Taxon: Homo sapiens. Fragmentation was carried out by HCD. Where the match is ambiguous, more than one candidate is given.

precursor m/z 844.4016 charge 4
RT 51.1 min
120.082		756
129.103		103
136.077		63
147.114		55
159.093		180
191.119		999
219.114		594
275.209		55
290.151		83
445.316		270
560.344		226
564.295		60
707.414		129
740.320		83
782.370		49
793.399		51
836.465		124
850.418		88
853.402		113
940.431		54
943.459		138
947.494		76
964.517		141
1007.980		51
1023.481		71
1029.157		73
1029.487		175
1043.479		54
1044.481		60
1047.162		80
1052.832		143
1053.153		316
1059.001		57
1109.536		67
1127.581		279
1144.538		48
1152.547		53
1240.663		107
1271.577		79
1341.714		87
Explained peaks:
120.082,F immonium
129.103,y1-H2O
136.077,Y immonium
147.114,y1
159.093,W immonium
191.119,a2
219.114,b2
275.209,y2
290.151,b3
445.316,y4
560.344,y5
564.295,y9++
707.414,y6
793.399,y13++
836.465,y7
850.418,y14++
943.459,y15++
947.494,y8-NH3
964.517,y8
1007.980,y16++
1029.157,y26+++
1029.487,y26+++ isotope
1052.832,y27+++
1127.581,y9
1152.547,y19++
1240.663,y10
1341.714,y11
Possible identities:
1. AFAGMTNHQLSTTEWNDETLYQEFN(deam)GLKK (almost certain, 99%)
PTMs: deamidation on N25 | Molecular formula: C149H220N38O50S | Organism: Homo sapiens | Neutral mass: 3373.577 Da | Residues the ladder does not order: A1-F2, G4-L10, S11-T13, D17-E18, G26-L27